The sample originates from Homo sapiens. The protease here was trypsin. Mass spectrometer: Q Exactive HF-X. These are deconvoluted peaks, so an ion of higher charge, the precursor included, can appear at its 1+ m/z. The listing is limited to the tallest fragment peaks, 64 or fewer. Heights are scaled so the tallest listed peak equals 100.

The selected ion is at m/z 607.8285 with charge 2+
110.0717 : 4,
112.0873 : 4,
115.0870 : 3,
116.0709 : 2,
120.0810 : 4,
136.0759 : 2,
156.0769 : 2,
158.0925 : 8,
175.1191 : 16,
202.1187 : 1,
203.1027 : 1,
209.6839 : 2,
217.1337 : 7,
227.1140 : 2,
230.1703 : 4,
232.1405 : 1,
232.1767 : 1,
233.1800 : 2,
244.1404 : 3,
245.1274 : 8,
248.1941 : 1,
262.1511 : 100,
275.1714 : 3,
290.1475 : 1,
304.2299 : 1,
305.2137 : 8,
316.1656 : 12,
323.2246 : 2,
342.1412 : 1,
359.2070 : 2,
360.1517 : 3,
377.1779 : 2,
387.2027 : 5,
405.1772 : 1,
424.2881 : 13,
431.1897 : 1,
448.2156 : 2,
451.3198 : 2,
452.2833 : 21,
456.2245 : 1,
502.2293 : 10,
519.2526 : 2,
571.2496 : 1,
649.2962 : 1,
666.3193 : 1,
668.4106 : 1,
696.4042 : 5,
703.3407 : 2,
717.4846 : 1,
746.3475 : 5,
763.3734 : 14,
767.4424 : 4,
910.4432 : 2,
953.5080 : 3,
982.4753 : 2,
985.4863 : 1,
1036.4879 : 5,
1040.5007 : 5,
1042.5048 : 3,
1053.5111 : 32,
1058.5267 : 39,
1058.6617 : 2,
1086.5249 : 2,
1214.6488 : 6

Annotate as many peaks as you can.
y1 +R 175.12; y2 +S 262.15; y3 +N(deam) 377.18; y4 +A 448.22; y5 +A 519.25; y6 +F 666.32; y7 +P 763.37; b1 +(tmtpro)-F 452.28; b3 +PF 696.40; b4 +A 767.44; b6 +AN(deam) 953.51; y1-NH3 158.09; y2-H2O 244.14; y2-NH3 245.13; y3-NH3 360.15; y4-NH3 431.19; y5-NH3 502.23; y6-NH3 649.30; y7-NH3 746.35; a1 424.29; a3 668.41; prec 1214.65; internal FAA 290.15; internal PFA 316.17; internal PFAA 387.20; internal FAAN(deam) 405.18; immonium R-NH3 112.09; immonium F 120.08; tag ion 305.21

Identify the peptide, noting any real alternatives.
{"(tmtpro)-FPFAAN(deam)SR": "confident"}

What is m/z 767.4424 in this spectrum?
What appears at m/z 767.4424 is b4, namely the first 4 residues (FPFA), charge 1+.

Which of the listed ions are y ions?
y1, y2, y3, y4, y5, y6 and y7.

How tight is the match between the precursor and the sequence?
Calculated m/z 607.8281 implies an error of +0.7 ppm.

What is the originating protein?
Dihydrolipoyl dehydrogenase, mitochondrial (DLD, P09622), residues 421 to 428.